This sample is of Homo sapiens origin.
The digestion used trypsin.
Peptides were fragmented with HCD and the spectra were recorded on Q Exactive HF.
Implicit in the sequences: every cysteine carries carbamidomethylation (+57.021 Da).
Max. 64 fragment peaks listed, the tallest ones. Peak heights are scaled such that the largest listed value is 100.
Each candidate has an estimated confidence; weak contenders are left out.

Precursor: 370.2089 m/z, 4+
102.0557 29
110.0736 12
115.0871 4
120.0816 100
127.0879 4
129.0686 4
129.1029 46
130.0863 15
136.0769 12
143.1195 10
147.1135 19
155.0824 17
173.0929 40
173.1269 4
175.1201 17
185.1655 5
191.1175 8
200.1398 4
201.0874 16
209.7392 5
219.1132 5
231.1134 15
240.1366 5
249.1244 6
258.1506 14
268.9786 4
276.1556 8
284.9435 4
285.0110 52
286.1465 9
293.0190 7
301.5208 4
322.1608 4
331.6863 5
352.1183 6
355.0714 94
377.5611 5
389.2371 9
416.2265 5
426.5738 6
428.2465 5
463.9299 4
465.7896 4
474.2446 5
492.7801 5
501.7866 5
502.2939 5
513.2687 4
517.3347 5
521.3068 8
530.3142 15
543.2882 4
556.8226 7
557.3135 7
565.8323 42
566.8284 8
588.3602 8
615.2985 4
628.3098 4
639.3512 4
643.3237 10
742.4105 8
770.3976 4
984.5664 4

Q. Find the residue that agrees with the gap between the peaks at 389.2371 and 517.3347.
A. Gap of 128.0976 observed, consistent with residue mass 128.0950 for lysine (K).

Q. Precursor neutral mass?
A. It comes to 1476.806 Da, via (m/z − 1.00728) × 4.

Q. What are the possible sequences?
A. AEFAERSVAKLEK
How sure: 99%

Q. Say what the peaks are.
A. 147.11 (y1); 276.16 (y2); 389.24 (y3); 517.33 (y4); 588.36 (y5); 465.79 (y8²⁺); 530.31 (y9²⁺); 565.83 (y10²⁺); 377.56 (y10³⁺); 426.57 (y11³⁺); 201.09 (b2); 129.10 (y1-H2O); 130.09 (y1-NH3); 521.31 (y9-H2O²⁺); 556.82 (y10-H2O²⁺); 557.31 (y10-NH3²⁺); 173.09 (a2); 102.06 (imm(E)); 120.08 (imm(F))